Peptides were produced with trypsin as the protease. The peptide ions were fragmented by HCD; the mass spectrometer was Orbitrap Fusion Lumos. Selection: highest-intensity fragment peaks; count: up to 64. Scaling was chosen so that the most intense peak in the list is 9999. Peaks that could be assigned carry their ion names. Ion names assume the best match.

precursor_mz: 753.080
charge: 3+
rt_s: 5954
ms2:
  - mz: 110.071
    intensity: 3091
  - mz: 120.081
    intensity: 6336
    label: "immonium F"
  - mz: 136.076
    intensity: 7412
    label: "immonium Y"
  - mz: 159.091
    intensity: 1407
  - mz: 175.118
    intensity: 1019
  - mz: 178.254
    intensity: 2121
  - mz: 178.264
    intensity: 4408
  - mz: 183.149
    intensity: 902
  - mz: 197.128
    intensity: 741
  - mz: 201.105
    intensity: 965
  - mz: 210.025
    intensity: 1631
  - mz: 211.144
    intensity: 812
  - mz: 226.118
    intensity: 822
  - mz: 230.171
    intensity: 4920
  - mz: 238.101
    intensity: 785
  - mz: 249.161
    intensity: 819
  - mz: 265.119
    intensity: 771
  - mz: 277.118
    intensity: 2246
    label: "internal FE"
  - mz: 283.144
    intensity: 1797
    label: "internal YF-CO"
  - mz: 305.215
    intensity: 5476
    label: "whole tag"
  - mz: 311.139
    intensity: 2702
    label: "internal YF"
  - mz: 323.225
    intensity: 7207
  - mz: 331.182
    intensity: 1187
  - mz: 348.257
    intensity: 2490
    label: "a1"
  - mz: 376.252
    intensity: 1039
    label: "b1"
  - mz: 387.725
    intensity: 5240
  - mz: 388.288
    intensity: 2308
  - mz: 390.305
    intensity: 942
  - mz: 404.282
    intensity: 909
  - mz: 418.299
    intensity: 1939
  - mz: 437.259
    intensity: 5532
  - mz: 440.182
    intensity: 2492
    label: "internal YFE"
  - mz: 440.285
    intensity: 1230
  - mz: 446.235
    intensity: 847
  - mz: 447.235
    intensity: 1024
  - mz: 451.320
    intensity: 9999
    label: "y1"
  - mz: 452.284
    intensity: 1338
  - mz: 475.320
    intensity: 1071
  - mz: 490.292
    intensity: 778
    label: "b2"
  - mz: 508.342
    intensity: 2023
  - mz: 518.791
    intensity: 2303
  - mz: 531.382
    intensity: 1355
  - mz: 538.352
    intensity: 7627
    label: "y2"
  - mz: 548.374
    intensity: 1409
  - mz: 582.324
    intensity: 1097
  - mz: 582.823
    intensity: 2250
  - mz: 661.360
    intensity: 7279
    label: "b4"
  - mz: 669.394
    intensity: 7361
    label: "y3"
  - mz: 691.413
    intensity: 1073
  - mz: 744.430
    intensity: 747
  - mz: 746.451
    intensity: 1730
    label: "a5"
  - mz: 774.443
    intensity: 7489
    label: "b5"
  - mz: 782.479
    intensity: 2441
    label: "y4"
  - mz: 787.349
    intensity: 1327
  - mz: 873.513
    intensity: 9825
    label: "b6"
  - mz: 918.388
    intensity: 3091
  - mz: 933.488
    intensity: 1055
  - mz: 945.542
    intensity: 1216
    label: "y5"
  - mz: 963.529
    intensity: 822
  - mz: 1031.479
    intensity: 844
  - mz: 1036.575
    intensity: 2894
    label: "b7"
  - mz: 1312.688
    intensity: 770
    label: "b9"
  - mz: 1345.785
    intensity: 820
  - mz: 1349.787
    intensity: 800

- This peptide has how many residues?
  A total of 14 residues.

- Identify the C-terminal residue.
  K, that is, lysine.

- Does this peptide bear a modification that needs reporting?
  Yes, it bears a TMTpro tag on the N-terminus and a TMTpro tag on K14.

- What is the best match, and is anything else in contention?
  (tmtpro)-ANGNLVYFEYIMSK(tmtpro)
Match probability: 0.99
Not ruled out: none close

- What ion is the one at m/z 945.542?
  The signal at m/z 945.542 is annotated y5: the last 5 residues (YIMSK), charge 1+.